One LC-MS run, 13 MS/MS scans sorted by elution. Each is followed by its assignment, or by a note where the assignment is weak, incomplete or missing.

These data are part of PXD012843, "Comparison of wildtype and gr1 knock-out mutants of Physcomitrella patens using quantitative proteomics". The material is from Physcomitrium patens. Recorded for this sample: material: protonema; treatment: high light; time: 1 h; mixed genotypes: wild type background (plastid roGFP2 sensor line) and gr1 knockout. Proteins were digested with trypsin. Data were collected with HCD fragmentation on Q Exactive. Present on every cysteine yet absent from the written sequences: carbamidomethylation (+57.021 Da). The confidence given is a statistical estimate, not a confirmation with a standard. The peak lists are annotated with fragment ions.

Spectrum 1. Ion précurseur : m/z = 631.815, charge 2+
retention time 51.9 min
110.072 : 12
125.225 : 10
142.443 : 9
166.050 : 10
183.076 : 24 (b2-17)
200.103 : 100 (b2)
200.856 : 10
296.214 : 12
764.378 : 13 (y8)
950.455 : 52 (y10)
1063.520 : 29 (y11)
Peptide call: AQIGEGSTSDVAK 0.90

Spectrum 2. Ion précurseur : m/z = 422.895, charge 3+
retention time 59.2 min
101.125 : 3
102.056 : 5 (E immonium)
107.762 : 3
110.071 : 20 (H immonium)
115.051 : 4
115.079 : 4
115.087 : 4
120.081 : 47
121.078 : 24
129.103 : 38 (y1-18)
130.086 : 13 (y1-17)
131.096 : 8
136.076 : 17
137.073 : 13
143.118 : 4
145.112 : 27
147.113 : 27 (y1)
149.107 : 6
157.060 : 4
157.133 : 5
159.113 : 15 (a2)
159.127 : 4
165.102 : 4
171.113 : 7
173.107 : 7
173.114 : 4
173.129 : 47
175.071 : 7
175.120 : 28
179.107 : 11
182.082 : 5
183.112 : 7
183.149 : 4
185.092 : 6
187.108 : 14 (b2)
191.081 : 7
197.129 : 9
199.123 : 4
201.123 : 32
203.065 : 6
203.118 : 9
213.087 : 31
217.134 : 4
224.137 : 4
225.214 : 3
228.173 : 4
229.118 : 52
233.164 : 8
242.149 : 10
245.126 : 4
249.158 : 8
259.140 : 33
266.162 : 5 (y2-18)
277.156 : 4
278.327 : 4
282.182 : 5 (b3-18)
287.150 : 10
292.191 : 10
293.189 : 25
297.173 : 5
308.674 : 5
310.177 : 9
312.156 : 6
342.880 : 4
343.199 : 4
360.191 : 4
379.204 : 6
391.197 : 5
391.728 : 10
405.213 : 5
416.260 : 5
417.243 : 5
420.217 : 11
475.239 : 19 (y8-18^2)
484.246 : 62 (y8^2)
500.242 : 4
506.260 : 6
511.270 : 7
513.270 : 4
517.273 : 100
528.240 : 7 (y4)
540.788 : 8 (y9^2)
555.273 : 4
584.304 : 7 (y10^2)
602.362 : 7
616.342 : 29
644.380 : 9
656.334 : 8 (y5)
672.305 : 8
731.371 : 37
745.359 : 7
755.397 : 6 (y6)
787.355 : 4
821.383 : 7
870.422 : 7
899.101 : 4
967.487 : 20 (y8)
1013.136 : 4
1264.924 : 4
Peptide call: VSLPDVKDEHK 0.99
Apparently also in the isolation window: IDVPSSAR, charge 2, m/z 422.73; its peaks: y1 175.12, b2 229.12, y4 420.22, y5 517.27, y6 616.34, y7 731.37

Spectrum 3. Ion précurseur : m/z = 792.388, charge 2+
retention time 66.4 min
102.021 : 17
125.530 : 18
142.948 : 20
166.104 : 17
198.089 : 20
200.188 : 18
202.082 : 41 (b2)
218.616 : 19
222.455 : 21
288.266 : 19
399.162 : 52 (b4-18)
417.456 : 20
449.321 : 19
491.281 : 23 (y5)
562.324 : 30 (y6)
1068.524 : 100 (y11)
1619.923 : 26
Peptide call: SNNTVYNASAAGTVSK 0.90

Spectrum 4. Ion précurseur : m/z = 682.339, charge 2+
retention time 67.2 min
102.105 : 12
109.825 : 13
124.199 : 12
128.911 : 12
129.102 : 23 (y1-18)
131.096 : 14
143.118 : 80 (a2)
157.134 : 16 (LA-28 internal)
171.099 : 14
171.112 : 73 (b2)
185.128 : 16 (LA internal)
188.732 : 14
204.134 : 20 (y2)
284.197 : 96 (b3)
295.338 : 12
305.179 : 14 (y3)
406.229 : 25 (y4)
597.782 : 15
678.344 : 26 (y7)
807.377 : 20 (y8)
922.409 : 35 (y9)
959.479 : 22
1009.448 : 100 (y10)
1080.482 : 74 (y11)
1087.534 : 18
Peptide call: GILASDESNATTGK 0.99

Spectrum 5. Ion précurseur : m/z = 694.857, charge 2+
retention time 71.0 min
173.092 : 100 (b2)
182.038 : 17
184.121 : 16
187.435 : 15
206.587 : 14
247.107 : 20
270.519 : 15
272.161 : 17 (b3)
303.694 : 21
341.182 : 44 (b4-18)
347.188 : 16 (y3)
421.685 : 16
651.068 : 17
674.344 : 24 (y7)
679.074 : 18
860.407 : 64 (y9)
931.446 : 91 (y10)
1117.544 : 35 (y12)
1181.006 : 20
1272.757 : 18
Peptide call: TAVSVAGEAAGQAEK 0.90

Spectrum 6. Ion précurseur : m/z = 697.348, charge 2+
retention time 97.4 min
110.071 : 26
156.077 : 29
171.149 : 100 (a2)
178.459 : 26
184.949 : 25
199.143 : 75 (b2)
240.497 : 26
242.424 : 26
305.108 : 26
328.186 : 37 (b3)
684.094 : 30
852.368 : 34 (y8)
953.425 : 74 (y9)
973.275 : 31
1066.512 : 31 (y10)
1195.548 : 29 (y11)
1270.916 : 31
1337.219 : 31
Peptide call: VVELTGETATDMK 0.90

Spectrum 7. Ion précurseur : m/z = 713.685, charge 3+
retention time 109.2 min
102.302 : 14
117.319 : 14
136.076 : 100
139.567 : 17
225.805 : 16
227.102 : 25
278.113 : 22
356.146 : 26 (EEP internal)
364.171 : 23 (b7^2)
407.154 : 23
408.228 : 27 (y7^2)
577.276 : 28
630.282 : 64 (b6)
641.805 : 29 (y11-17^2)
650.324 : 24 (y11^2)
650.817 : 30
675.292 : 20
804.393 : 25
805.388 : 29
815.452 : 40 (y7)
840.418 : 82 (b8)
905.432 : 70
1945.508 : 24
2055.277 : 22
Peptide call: RASGEEPLPEEEPNNPVFK 0.60
Apparently also in the isolation window: GGYEITIDTQDGR, charge 2, m/z 712.84; its peaks: b3 278.11, b4 407.15, y7 804.39, y8 905.43

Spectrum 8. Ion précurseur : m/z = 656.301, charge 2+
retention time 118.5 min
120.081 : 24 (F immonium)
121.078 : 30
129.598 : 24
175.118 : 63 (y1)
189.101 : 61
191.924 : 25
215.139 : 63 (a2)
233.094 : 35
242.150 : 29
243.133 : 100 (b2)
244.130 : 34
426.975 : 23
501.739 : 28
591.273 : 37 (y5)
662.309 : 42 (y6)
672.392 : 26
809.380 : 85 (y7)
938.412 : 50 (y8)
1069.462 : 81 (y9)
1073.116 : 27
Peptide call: LEMEFAAETDR 0.99

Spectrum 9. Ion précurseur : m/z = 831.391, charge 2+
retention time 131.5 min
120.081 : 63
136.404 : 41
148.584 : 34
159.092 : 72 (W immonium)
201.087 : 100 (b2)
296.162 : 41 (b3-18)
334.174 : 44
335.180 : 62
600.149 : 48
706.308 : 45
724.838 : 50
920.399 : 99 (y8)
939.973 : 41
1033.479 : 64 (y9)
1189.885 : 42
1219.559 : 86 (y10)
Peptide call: EALEWLDENQSAEK 0.90

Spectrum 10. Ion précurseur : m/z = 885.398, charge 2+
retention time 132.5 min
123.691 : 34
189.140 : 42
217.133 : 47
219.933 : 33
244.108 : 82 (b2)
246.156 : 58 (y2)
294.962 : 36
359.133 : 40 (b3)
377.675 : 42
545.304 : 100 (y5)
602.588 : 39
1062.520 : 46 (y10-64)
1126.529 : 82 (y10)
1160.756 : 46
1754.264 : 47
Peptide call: GWDEGVM[Oxidation]SM[Oxidation]SIGEIAR 0.90

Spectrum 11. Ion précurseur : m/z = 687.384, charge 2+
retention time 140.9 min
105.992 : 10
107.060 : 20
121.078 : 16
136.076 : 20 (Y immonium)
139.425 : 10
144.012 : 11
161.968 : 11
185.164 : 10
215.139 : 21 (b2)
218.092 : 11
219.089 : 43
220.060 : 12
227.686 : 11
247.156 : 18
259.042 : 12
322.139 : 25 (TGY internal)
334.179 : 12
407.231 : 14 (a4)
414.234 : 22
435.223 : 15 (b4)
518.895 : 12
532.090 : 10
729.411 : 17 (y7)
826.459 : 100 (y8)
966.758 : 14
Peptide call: ITGYLPPGGPFVR 0.90

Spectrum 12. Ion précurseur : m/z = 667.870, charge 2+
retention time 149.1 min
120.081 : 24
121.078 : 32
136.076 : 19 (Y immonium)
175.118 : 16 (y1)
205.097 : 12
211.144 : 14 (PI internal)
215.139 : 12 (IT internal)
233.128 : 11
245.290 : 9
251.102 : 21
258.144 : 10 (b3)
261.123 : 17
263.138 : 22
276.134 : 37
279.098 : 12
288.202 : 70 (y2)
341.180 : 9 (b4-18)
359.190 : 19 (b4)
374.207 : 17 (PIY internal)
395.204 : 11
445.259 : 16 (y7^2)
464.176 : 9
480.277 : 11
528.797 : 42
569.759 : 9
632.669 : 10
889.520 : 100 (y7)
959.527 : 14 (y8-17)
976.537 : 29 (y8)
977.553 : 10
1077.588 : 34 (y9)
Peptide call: SGITSPIYIDLR 0.90

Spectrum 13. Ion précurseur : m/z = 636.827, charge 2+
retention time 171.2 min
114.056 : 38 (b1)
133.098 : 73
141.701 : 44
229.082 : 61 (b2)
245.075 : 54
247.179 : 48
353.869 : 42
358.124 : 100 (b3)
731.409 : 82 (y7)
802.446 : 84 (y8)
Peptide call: [Acetyl]-ADELAAATEALR 0.90